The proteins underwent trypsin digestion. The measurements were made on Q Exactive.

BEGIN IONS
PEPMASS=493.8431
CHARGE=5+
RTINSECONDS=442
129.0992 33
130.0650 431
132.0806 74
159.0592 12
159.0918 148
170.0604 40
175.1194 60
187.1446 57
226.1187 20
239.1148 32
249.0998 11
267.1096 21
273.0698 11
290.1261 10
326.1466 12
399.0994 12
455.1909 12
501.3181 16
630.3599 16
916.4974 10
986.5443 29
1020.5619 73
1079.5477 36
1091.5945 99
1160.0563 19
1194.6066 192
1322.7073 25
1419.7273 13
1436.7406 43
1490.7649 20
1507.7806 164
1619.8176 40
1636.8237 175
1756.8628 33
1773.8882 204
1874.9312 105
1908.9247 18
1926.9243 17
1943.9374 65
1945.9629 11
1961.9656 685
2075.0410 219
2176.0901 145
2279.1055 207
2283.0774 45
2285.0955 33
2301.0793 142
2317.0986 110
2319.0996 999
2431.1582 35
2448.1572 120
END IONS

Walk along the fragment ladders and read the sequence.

The neutral mass calculated from the precursor m/z 493.8431 and charge 5+ is 2464.179 Da.

We read the y series from the C-terminus, starting from water plus a proton (19.018):
y1 175.1194: +156.1016 = R
y? 501.3181: +326.1987 = a gap (residues unknown)
y? 630.3599: +129.0418 = E
y? 1020.5619: +390.2020 = a gap (residues unknown)
y? 1091.5945: +71.0326 = A
y? 1194.6066: +103.0121 = C
y? 1322.7073: +128.1007 = K
y? 1436.7406: +114.0333 = N
y? 1507.7806: +71.0400 = A
y? 1636.8237: +129.0431 = E
y? 1773.8882: +137.0645 = H
y? 1874.9312: +101.0430 = T
y? 1961.9656: +87.0344 = S
y? 2075.0410: +113.0754 = L/I
y? 2176.0901: +101.0491 = T
y? 2279.1055: +103.0154 = C
Difference between MH+ and the last y ion: 186.08 = W

These steps get as far as WCTLSTHEANKCA[390.2020]E[326.1987]R, leaving the gaps open. Mass does not tell L from I, so L stands for either.

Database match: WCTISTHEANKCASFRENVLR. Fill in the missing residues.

- SFR: calculated 390.202, observed 390.2020
- NVL: calculated 326.195, observed 326.1987
The peptide's calculated mass is 2464.174 Da.

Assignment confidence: 99%
Fragment annotation: 175.1194 [y_1], 501.3181 [y_4], 630.3599 [y_5], 1020.5619 [y_8], 1091.5945 [y_9], 1194.6066 [y_10], 1322.7073 [y_11], 1436.7406 [y_12], 1507.7806 [y_13], 1636.8237 [y_14], 1773.8882 [y_15], 1874.9312 [y_16], 1961.9656 [y_17], 2075.0410 [y_18], 2176.0901 [y_19], 2279.1055 [y_20], 916.4974 [y_7-NH3], 1419.7273 [y_12-NH3], 1490.7649 [y_13-NH3], 1619.8176 [y_14-NH3], 1756.8628 [y_15-NH3], 1943.9374 [y_17-H2O], 1079.5477 [y_19-H2O++], 239.1148 [int TH], 249.0998 [int HE-H2O], 267.1096 [int HE], 326.1466 [int STH], 455.1909 [int STHE], 159.0918 [Imm-W]